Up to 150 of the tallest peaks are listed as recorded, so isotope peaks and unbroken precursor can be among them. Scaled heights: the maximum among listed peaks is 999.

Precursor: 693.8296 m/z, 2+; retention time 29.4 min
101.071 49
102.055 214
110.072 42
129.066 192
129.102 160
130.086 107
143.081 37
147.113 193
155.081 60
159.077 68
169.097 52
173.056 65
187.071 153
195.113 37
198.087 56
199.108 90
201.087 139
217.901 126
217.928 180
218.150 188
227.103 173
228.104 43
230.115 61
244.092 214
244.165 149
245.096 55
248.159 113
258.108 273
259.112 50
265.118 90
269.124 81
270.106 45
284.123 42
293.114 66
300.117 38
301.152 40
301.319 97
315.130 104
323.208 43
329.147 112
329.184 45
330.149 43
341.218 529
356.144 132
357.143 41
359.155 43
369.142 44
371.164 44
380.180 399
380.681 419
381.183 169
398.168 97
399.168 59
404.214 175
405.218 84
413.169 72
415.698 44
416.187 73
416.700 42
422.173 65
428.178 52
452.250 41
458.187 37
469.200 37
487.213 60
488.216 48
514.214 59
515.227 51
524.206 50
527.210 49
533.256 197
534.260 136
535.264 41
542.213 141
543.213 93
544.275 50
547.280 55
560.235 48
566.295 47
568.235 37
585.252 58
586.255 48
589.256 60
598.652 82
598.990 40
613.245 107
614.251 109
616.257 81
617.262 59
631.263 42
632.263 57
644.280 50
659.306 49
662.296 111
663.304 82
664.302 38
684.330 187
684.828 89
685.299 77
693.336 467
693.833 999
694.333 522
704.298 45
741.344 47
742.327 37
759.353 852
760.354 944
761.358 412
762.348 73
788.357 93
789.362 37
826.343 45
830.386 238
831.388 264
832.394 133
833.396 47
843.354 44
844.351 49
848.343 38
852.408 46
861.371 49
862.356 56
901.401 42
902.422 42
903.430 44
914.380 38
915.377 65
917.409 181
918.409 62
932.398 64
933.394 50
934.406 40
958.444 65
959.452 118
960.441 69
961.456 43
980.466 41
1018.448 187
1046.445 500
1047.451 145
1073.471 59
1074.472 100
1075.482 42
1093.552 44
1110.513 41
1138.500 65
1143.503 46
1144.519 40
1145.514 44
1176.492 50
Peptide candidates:
- RMLEEEEEPPK [90%]
Chemical formula: C58H95N15O22S
Mass error: -3.6 ppm
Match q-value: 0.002
Species: Mus musculus
Neutral mass: 1385.645 Da
Annotation: [(102.055, "imm E"), (129.102, "y1-18"), (130.086, "y1-17"), (147.113, "y1"), (244.165, "y2"), (323.208, "y3-18"), (341.218, "y3"), (452.250, "y4-18"), (659.306, "b5"), (693.833, "precursor^2"), (694.333, "precursor^2 iso1"), (788.357, "b6"), (789.362, "b6 iso1"), (917.409, "b7"), (918.409, "b7 iso1"), (1018.448, "a8"), (1046.445, "b8"), (1047.451, "b8 iso1"), (1143.503, "b9")]
Probable co-eluting peptide: AGEASAESTGAADGAAPEEGEAK/3 at m/z 692.64, with b2 129.066, y2 218.150, b3 258.108, b4 329.147, y4 404.214, b6 487.213, y5 533.256, b7 616.257, y6 662.296, y7 759.353, y8 830.386, b11 932.398, y10 958.444, y11 1073.471

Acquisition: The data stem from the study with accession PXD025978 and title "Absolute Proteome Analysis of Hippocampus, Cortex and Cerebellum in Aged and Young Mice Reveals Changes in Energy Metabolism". The material is from Mus musculus. Recorded for this sample: strain: C57BL/10J; extract: SDS lysate, MED FASP LysC and trypsin digest. The sample was digested using trypsin. The mass spectrometer used was Q Exactive HF, with HCD as the fragmentation method.